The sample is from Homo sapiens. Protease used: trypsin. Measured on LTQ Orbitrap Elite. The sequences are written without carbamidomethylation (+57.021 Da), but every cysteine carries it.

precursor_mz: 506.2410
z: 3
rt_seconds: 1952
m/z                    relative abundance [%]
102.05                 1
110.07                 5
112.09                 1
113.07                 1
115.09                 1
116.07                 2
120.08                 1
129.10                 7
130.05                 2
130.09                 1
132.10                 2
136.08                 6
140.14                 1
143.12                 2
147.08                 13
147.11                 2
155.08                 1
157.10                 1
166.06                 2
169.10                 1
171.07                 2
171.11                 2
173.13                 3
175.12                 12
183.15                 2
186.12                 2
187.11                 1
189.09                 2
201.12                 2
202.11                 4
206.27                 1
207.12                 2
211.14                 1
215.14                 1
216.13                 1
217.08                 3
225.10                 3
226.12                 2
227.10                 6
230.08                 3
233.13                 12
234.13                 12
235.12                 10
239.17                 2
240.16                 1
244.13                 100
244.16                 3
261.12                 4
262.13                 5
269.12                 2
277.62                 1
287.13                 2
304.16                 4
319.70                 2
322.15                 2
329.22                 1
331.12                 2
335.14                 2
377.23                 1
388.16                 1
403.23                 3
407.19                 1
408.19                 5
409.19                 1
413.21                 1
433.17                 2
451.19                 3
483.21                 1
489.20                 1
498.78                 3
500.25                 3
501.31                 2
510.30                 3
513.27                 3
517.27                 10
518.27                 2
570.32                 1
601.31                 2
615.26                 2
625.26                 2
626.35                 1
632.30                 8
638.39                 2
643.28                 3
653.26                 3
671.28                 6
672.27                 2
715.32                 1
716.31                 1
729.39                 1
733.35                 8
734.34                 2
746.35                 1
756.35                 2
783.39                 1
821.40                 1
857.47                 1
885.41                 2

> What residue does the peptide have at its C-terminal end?
The residue is arginine (R).

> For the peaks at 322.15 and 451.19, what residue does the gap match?
A residue mass of 129.04, that of glutamate (E), matches the observed gap of 129.04.

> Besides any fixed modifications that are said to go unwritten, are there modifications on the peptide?
Modifications to report: none.

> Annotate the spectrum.
102.05 immonium E, 110.07 immonium H, 112.09 immonium R-NH3, 136.08 immonium Y, 175.12 y1, 207.12 a2, 235.12 b2, 287.13 y2-NH3, 304.16 y2, 322.15 b3, 403.23 y3, 451.19 b4, 500.25 y4-NH3, 517.27 y4, 615.26 y5-NH3, 632.30 y5, 643.28 a6, 653.26 b6-H2O, 671.28 b6, 716.31 y6-NH3, 733.35 y6, 885.41 b8

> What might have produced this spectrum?
PHSEYGLTDNVER (almost certain)

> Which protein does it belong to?
Protein dpy-30 homolog (DPY30, Q9C005), residues 17 to 29.

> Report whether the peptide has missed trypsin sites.
Missed sites: 0.

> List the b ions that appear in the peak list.
b2, b3, b4, b6 and b8.

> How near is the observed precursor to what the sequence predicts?
Using the theoretical m/z of 506.2391, one obtains an error of +3.8 ppm.